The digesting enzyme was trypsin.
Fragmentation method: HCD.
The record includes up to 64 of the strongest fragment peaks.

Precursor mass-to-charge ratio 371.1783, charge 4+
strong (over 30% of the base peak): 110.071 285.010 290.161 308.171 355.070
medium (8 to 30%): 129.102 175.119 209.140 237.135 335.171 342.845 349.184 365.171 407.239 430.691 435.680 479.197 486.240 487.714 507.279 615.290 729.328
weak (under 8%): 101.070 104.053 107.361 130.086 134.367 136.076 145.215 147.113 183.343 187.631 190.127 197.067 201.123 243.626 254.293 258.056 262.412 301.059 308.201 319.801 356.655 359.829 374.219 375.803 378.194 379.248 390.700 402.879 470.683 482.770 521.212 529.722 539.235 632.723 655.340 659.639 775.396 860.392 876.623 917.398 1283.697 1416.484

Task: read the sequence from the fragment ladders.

For precursor m/z 371.1783 and charge 4+: neutral mass 1480.684 Da.

Stepping through the y ions from the C-terminus, beginning from water plus a proton (19.018):
y1 175.119: +156.101 = R
y3 349.184: +174.065 = maybe S + S
y4 486.240: +137.056 = H
y5 615.290: +129.050 = E
y6 729.328: +114.038 = N
Final y -> MH+: 752.36 = a gap, left open

b ions: N-terminus first, starting mass one proton (1.007):
b2 237.135: +236.128 = perhaps H + V (order unknown)
b3 308.171: +71.036 = A
b4 407.239: +99.068 = V

Joining the ladders at b 407.239 and y 729.328: 346.13 = a gap, left open

Sequence with mass gaps: <236.128>AV<346.13>NEH<174.065>R.

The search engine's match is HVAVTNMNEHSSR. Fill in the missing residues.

236.128 = HV (calculated 236.127)
346.13 = TNM (calculated 346.131)
174.065 = SS (calculated 174.064)
The whole peptide comes to 1480.684 Da, against 1480.684 measured.

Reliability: confident, 99%
Identified fragments: 104.053 imm. M | 110.071 imm. H | 175.119 y1 | 201.123 internal VT | 209.140 a2 | 237.135 b2 | 243.626 y4++ | 290.161 b3-H2O | 308.171 b3 | 349.184 y3 | 356.655 y6-NH3++ | 365.171 y6++ | 379.248 a4 | 407.239 b4 | 430.691 y7++ | 479.197 y8-NH3++ | 486.240 y4 | 487.714 y8++ | 529.722 y9-NH3++ | 615.290 y5 | 729.328 y6